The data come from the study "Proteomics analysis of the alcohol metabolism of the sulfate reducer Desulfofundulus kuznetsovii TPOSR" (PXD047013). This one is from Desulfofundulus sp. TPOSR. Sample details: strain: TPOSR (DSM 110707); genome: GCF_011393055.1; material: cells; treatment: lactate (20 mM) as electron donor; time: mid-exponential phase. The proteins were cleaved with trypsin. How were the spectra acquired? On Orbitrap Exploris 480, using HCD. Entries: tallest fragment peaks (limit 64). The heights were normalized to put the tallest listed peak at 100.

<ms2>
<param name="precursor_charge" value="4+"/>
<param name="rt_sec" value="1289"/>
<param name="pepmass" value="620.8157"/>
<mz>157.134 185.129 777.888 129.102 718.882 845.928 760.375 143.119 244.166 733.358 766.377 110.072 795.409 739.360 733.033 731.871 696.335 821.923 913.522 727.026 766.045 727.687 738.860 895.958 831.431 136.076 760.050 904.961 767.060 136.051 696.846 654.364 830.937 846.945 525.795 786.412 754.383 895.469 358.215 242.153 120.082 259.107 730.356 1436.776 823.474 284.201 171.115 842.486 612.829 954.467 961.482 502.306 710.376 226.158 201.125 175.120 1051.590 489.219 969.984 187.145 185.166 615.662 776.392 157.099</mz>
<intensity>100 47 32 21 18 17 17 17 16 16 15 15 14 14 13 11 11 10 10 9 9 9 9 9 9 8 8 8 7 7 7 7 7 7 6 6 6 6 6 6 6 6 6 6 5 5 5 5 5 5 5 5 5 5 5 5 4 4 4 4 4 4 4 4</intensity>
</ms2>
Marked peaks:
y2 +PK 244.166
y3 +N 358.215
y8 842.486
y9 +A 913.522
y10++ +H 525.795
y13++ +SGI 654.364
y14 +E 1436.776
y14++ 718.882
y18++ 969.984
y21+++ +GSN 733.033
y22+++ +V 766.045
b2 +AI 185.129
b3 +V 284.201
y1-H2O 129.102
y2-H2O 226.158
y14-NH3++ 710.376
y18-NH3++ 961.482
a2 157.134
internal-GI-CO 143.119
internal-VG 157.099
internal-GI 171.115
internal-GAL 242.153
internal-GSN 259.107
immonium H 110.072
immonium F 120.082
y22+++ 13C 766.377
Candidate peptides:
1. AIVGSNM[+15.9949]FAHESGIHADGALKNPK: high
Modifications: oxidation on M7
Chemical formula: C107H170N32O34S
Calculated mass: 2479.2278 Da
Neutral mass: 2479.234 Da
Order not fixed by the main ion series: A1-I2, G4-N6, M7-H10, S12-I14, D17-K21, P23-K24